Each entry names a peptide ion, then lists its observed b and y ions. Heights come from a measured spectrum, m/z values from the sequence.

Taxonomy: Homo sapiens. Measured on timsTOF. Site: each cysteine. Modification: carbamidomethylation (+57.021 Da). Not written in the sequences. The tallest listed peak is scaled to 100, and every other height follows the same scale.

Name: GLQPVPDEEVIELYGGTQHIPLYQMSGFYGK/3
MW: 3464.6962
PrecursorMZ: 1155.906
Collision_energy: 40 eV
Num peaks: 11
299.171 100 b3
396.224 92 b4
495.293 90 b5
571.287 71 y5
592.345 48 b6
836.415 36 b8
942.459 62 y17++
1032.008 48 b19++
1290.619 32 y11
1486.213 82 y26++
1584.273 28 y28++

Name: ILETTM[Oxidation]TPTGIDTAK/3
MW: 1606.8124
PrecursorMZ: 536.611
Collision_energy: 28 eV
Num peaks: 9
457.266 31 b4
576.284 100 y11++
626.808 47 y12++
691.329 34 y13++
705.349 64 b6
747.871 76 y14++
903.449 88 b8
903.478 39 y9
1252.609 54 y12

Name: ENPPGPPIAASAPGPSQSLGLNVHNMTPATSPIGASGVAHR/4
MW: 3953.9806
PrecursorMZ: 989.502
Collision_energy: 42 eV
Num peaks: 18
341.146 29 b3
438.198 57 b4
482.283 38 y4
482.770 65 y10++
495.220 66 b5
526.286 46 y11++
539.305 20 y5
626.337 100 y6
697.374 33 y7
802.409 29 b8
964.532 36 y10
1009.005 79 y20++
1102.553 40 b12
1150.600 63 y23++
1194.116 18 y24++
1223.649 18 y13
1320.702 24 y14
1452.719 41 b30++

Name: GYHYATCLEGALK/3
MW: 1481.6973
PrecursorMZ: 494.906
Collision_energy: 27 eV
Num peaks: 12
260.197 18 y2
347.153 77 b6++
358.151 18 b3
388.255 63 y4
427.169 42 b7++
517.298 100 y5
521.214 17 b4
592.251 28 b5
630.382 51 y6
693.299 52 b6
790.413 25 y7
853.330 19 b7

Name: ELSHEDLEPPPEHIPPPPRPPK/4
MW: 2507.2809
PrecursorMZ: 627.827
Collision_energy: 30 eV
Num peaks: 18
346.216 97 y6++
394.742 97 y7++
443.269 100 y8++
467.225 27 b4
525.741 18 b9++
594.372 25 y5
596.267 34 b5
681.388 59 y12++
691.425 89 y6
711.294 57 b6
729.914 44 y13++
755.844 65 b13++
778.441 54 y14++
788.478 56 y7
824.378 31 b7
885.531 66 y8
953.421 78 b8
1135.673 44 y10